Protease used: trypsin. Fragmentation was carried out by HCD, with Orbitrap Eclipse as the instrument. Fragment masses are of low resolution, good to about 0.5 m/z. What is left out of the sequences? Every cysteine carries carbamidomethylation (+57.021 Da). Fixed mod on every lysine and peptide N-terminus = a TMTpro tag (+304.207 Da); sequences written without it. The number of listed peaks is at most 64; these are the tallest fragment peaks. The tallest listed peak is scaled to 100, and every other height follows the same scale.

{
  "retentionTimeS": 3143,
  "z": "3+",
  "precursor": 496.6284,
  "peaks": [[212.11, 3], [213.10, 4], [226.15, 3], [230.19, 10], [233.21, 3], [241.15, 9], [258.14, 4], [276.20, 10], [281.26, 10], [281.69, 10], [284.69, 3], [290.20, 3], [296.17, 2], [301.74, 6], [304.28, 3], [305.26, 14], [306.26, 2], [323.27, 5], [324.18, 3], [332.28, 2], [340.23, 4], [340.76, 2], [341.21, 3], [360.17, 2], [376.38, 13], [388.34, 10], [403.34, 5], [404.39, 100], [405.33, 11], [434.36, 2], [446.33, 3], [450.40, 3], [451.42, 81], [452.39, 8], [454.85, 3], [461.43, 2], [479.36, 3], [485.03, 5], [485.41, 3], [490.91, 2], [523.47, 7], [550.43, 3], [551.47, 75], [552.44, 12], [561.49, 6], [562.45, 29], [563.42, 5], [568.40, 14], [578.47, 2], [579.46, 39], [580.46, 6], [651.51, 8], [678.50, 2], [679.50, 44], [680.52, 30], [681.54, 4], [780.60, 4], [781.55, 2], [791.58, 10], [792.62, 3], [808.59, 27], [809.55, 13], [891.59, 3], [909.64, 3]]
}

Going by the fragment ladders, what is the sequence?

A neutral mass of 1486.863 Da follows from the precursor at m/z 496.6284 with charge 3+.

Take water plus a proton (19.018) as the start and read the y series from the C-terminus:
y1 451.42: +432.40 = K(+304.21)
y2 579.46: +128.04 = Q
y3 680.52: +101.06 = T
The whole peptide (MH+) lies 807.35 above the last y ion, matching a gap that could be A + K(+304.21), after taking off the terminal +304.21

b-ion ladder, read starting at the N-terminus, from a single proton (1.007):
b1 404.39: +403.38 = V with the terminal +304.21
b2 551.47: +147.08 = F
b3 679.50: +128.03 = Q
b4 808.59: +129.09 = E
b5 909.64: +101.05 = T
MH+ - H2O - last b ion: 560.22 = a gap that could be K(+304.21) + Q

Record: peptide VFQETQK, matched; mass 1486.864 Da, calculated.

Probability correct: 99%
Labelled peaks: a1 376.38 | b1 404.39 | y1-NH3 434.36 | y1 451.42 | y1 isotope 452.39 | a2 523.47 | b2 551.47 | b2 isotope 552.44 | y2-H2O 561.49 | y2-NH3 562.45 | y2-NH3 isotope 563.42 | y2 579.46 | y2 isotope 580.46 | a3 651.51 | b3 679.50 | y3 680.52 | y3 isotope 681.54 | y4-H2O or b4-NH3 791.58 | b4 808.59 | b5-H2O 891.59 | b5 909.64